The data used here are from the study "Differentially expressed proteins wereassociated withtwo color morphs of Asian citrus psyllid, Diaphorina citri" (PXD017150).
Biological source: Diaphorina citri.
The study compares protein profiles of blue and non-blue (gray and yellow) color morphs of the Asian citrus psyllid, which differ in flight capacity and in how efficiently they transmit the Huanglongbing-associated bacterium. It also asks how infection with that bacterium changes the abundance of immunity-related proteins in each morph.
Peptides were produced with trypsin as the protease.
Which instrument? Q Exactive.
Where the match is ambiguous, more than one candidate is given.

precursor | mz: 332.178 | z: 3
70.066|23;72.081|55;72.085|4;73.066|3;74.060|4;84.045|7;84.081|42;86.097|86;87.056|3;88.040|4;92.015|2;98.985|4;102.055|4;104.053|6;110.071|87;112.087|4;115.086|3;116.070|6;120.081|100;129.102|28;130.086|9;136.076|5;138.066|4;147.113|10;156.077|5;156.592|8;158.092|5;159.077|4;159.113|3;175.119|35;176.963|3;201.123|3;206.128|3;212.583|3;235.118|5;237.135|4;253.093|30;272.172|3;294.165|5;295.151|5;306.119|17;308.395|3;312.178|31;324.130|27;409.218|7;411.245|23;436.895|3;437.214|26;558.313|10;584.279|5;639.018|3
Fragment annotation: Imm-V (72.081), Imm-L/I (86.097), Imm-D (88.040), Imm-H (110.071), Imm-R-NH3 (112.087), Imm-F (120.081), y2++ (156.592), y1-NH3 (158.092), y1 (175.119), y3++ (206.128), internal-VH (237.135), b2 (253.093), y2-H2O (294.165), y2-NH3 (295.151), b3-H2O (306.119), y2 (312.178), b3 (324.130), a4 (409.218), y3 (411.245), b4 (437.214), y4 (558.313), b5 (584.279)
What it could be:
  HDALFVHR 99%
PTMs: none | Chemical formula: C45H67N15O11 | Calculated monoisotopic mass: 993.5144 Da | Explained intensity: 74% | Taxon: Diaphorina citri | Precursor neutral mass: 993.512 Da | Specificity: one end was not made by the enzyme